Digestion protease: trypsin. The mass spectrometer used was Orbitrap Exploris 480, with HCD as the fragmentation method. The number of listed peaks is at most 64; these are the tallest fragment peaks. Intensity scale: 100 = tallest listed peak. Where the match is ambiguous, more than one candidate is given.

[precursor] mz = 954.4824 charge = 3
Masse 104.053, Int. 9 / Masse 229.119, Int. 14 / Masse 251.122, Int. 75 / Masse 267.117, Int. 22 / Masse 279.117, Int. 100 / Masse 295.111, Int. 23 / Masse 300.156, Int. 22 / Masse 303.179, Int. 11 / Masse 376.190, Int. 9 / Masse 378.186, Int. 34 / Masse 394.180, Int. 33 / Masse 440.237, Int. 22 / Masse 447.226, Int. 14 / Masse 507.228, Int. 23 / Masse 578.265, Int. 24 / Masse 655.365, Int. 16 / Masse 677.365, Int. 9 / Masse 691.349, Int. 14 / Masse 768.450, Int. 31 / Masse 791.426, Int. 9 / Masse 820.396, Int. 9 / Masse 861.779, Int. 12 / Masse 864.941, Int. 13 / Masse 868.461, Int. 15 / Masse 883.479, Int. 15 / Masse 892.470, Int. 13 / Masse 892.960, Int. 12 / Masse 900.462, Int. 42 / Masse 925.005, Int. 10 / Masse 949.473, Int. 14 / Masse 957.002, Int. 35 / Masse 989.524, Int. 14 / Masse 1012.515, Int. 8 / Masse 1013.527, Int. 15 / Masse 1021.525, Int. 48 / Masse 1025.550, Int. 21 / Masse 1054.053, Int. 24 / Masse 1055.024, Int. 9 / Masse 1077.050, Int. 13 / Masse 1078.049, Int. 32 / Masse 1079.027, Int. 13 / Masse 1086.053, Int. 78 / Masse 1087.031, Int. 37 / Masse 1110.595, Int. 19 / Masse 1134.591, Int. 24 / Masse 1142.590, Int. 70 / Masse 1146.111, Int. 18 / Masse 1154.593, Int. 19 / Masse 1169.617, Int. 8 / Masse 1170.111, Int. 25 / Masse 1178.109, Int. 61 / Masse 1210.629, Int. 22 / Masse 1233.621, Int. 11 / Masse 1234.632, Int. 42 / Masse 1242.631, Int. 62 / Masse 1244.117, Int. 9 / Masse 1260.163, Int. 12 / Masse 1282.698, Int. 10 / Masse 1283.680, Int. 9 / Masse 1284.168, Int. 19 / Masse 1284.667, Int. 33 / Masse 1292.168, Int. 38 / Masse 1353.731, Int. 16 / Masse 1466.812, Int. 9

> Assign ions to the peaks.
104.05 Imm-M, 229.12 int(VE), 251.12 a_2, 279.12 b_2, 300.16 int(VEA), 303.18 y_3, 376.19 int(FVE), 378.19 b_3, 440.24 y_4, 447.23 int(FVEA), 507.23 b_4, 578.27 b_5, 655.37 y_6, 677.37 y_13++, 691.35 b_6, 768.45 y_7, 791.43 y_15++, 820.40 b_7, 861.78 y_24+++, 864.94 y_16++, 868.46 y_17-CH4SO++, 883.48 y_8, 900.46 y_17++, 925.01 y_18-CH4SO++, 957.00 y_18++, 989.52 y_19-CH4SO++, 1012.52 y_19-H2O++, 1021.53 y_19++, 1025.55 y_10, 1054.05 y_20-CH4SO++, 1077.05 y_20-H2O++, 1086.05 y_20++, 1110.60 y_21-CH4SO++, 1142.59 y_21++, 1146.11 y_22-CH4SO++, 1154.59 y_11, 1178.11 y_22++, 1210.63 y_23-CH4SO++, 1233.62 y_23-H2O++, 1242.63 y_23++, 1260.16 y_24-CH4SO++, 1282.70 y_12, 1292.17 y_24++, 1353.73 y_13, 1466.81 y_14

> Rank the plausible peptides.
MFVEALEEIAM[Oxidation]DIAKEAADLSKHAGR - 0.99